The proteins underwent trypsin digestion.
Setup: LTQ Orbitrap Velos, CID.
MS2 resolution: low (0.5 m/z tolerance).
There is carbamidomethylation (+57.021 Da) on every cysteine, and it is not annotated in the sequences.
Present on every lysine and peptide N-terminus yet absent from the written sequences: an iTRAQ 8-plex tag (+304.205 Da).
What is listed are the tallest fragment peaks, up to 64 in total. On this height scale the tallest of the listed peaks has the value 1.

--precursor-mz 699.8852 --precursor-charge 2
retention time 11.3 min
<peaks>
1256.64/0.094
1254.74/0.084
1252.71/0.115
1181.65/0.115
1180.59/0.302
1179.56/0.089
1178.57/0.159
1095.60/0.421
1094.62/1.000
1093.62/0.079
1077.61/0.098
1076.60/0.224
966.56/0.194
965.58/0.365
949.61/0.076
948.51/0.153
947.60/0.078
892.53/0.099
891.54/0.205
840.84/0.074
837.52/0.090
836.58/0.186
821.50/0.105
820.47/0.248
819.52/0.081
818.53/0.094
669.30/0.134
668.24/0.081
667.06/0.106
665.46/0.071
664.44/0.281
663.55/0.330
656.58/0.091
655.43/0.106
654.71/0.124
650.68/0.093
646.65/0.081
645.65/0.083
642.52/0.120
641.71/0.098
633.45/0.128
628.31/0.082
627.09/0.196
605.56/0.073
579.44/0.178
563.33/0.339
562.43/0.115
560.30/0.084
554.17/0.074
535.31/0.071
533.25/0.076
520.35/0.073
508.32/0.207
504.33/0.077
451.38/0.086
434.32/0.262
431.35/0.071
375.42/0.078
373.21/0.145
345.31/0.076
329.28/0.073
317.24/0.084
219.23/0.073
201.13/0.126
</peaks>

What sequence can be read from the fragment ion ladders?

The precursor m/z of 699.8852 at charge 2+ translates to a neutral mass of 1397.756 Da.

The y-ion series, read from the C-terminus, with a start of 19.018 (water plus a proton):
y1 451.38: +432.36 = K(+304.21)
y2 508.32: +56.94 = G
y3 579.44: +71.12 = A
y5 836.58: +257.14 = a gap, perhaps A + W, or C(+57.02) + P, or E + Q, or R + T
y6 965.58: +129.00 = E
MH+ minus the last y ion: 433.18 = E with the terminal +304.21

b series, reading in from the N-terminus, initial value a proton (1.007):
b1 434.32: +433.31 = E with the terminal +304.21
b2 563.33: +129.01 = E
b4 820.47: +257.14 = a gap, perhaps A + W, or C(+57.02) + P, or E + Q, or R + T
b5 891.54: +71.07 = A
b6 948.51: +56.97 = G
Subtract the last b ion from the whole peptide (MH+, less water): 432.24 = K(+304.21)

From these steps alone: EE<gap 257.14>AGK.

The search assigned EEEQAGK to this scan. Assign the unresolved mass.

Gap 257.14 -> EQ (257.101)
Total: 1397.761 Da calculated, 1397.756 Da from the precursor.

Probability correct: 95%
Labelled peaks: 451.38 is y(1) | 508.32 is y(2) | 579.44 is y(3) | 836.58 is y(5) | 965.58 is y(6) | 434.32 is b(1) | 563.33 is b(2) | 820.47 is b(4) | 891.54 is b(5) | 948.51 is b(6) | 562.43 is y(3)-NH3 | 818.53 is y(5)-H2O | 947.60 is y(6)-H2O | 535.31 is a(2) | 821.50 is b(4) isotope | 837.52 is y(5) isotope | 892.53 is b(5) isotope | 949.61 is b(6) isotope | 966.56 is y(6) isotope